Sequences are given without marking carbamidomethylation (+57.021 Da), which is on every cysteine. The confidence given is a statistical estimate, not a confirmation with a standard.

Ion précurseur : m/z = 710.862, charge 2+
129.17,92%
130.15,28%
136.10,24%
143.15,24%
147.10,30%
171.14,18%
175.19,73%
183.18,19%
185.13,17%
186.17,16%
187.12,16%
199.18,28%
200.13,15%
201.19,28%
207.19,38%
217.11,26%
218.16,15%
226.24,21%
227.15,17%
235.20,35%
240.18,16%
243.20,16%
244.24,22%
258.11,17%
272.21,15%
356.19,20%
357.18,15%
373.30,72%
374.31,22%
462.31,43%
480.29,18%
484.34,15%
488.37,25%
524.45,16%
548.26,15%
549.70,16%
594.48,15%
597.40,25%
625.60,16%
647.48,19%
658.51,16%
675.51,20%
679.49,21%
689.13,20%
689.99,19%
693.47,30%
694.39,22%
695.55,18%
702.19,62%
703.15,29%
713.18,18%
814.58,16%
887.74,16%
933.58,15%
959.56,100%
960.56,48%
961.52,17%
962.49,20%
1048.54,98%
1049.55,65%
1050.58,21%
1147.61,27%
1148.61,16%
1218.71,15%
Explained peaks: y1 (175.19), y3 (373.30), y4 (488.37), y9 (959.56), y9 2+ (480.29), b2 (235.20), b4 (462.31), b9 (933.58), b10 (1048.54), b11 (1147.61), b2-H2O (217.11), a2 (207.19), a12 (1218.71), parent-H2O 2+ (702.19), y3 isotope (374.31), y9 isotope (960.56), b10 isotope (1049.55), b11 isotope (1148.61)
Matches: {"SFARPSGTEDVVR": "very strong"}
Formula: C60H97N19O21 | Bonds covered: 6 of 12 | Organism: Exaiptasia diaphana

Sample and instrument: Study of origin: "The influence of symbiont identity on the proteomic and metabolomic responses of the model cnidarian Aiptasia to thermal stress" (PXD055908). Source organism: Exaiptasia diaphana. Digested with trypsin. Fragmentation by HCD; spectra measured on Orbitrap Fusion Lumos. Fragments were measured at unit resolution, so match them within 0.5 m/z.